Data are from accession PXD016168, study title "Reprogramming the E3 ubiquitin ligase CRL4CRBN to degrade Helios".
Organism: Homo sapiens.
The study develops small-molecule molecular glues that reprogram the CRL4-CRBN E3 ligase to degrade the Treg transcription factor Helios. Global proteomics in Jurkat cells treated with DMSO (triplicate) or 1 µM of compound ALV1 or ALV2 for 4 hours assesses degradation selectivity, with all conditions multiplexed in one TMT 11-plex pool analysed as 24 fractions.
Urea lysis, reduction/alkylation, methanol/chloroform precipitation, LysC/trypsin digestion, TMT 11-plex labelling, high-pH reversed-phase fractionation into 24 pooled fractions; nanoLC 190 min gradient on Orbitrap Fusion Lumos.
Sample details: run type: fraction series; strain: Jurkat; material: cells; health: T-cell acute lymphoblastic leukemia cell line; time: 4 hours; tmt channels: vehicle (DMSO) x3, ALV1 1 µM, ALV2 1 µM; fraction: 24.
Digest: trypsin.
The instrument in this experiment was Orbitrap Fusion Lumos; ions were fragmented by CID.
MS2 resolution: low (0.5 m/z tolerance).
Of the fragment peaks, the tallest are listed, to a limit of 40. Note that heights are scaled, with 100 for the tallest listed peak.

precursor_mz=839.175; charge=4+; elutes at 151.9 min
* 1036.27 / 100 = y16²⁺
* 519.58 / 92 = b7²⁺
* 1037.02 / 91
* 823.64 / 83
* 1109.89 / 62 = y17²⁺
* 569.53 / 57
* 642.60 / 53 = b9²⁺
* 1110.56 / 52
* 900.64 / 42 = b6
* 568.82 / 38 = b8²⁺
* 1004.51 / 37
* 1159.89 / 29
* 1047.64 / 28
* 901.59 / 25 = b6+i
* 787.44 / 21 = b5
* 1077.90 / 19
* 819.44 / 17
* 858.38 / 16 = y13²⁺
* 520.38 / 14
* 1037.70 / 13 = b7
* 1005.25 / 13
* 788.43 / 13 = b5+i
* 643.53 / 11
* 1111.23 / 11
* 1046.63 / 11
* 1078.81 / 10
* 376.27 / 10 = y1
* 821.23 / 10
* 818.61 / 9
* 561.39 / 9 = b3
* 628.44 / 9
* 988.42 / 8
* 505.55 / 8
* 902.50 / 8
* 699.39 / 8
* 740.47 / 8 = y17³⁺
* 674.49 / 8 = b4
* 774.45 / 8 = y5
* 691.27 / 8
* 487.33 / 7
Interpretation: (tmt)-DSELLIHVFPC(cam)VPERPGM(ox)PC(cam)PGEDK(tmt)
Estimated confidence: 90%
Modifications: a TMT 6/10/11-plex tag on the N-terminus, carbamidomethylation on C11, oxidation on M18, carbamidomethylation on C20 and a TMT 6/10/11-plex tag on K25
Chemical formula: C141[13C]8H235N35[15N]2O44S3
Protein: Protein kinase C iota type (PRKCI, P41743)
Residues: 98-122
Observed mass: 3352.671 Da
Residues whose order the peaks leave open: D1-E3, P10-V12, P13-C20, P21-D24